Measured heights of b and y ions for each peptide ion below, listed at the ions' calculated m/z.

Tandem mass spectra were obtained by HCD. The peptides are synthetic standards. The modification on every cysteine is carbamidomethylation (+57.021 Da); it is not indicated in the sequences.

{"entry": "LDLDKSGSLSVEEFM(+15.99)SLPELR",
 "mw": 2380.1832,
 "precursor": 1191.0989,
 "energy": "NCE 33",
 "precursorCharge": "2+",
 "mz": [175.119, 229.118, 288.203, 342.202, 417.246, 457.229, 514.298, 585.324, 627.382, 672.356, 714.414, 729.378, 816.410, 861.450, 929.494, 962.988, 1008.518, 1016.526, 1020.501, 1077.043, 1137.561, 1266.604, 1365.672, 1373.679, 1452.704, 1565.788, 1652.820, 1709.841, 1796.874],
 "intensity": [22, 46, 46, 7, 5, 35, 100, 13, 13, 29, 30, 12, 17, 8, 11, 16, 14, 6, 5, 10, 19, 28, 11, 5, 25, 10, 7, 13, 21],
 "annotation": ["y1+", "b2+", "y2+", "b3+", "y3+", "b4+", "y4+", "b5+", "y5+", "b6+", "y6+", "b7+", "b8+", "y7+", "b9+", "y17++", "y8+", "b10+", "y18++", "y19++", "y9+", "y10+", "y11+", "b13+", "y12+", "y13+", "y14+", "y15+", "y16+"]}

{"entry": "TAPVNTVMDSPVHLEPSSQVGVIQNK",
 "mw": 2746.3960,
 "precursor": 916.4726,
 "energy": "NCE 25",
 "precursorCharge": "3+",
 "mz": [147.113, 261.156, 270.145, 502.298, 578.820, 658.388, 888.435, 967.503, 1033.023, 1082.557, 1133.081, 1156.632, 1190.102, 1285.675, 1288.163],
 "intensity": [28, 19, 23, 23, 19, 23, 39, 28, 100, 34, 49, 58, 83, 33, 34],
 "annotation": ["y1+", "y2+", "b3+", "y4+", "y11++", "y6+", "b17++", "y18++", "y19++", "y20++", "y21++", "y11+", "y22++", "y12+", "y24++"]}

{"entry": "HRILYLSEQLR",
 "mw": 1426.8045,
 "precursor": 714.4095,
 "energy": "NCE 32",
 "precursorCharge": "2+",
 "mz": [175.119, 288.203, 294.167, 416.262, 506.782, 520.335, 570.812, 632.336, 645.880, 683.399, 745.420, 796.483, 908.484, 1012.557, 1021.568, 1134.652, 1140.616, 1253.700],
 "intensity": [100, 9, 35, 20, 7, 7, 20, 10, 20, 9, 14, 10, 24, 24, 33, 70, 16, 16],
 "annotation": ["y1+", "y2+", "b2+", "y3+", "b8++", "b4+", "b9++", "y5+", "y10++", "b5+", "y6+", "b6+", "y7+", "b8+", "y8+", "y9+", "b9+", "b10+"]}

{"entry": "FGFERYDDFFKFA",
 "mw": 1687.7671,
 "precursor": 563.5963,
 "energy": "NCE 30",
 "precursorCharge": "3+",
 "mz": [205.097, 237.123, 319.158, 330.181, 352.166, 365.218, 387.695, 458.203, 512.287, 515.717, 589.251, 604.790, 637.309, 659.355, 669.312, 726.833, 742.846, 771.357, 774.382, 800.367, 800.373, 915.400, 1030.427, 1177.495, 1324.563],
 "intensity": [54, 49, 2, 3, 3, 36, 2, 4, 18, 11, 2, 6, 3, 7, 22, 54, 43, 100, 6, 2, 2, 3, 43, 83, 10],
 "annotation": ["b2+", "y2+", "b5++", "y5++", "b3+", "y3+", "y6++", "b7++", "y4+", "b8++", "b9++", "y9++", "b5+", "y5+", "y10++", "b11++", "y11++", "y12++", "y6+", "b12++", "b6+", "b7+", "b8+", "b9+", "b10+"]}

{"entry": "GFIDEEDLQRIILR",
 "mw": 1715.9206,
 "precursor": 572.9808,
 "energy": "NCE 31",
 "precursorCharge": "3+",
 "mz": [175.119, 205.097, 288.203, 318.181, 456.311, 513.825, 578.346, 642.867, 700.381, 715.370, 756.923],
 "intensity": [6, 11, 2, 2, 6, 5, 11, 26, 100, 1, 57],
 "annotation": ["y1+", "b2+", "y2+", "b3+", "y7++", "y8++", "y9++", "y10++", "y11++", "b12++", "y12++"]}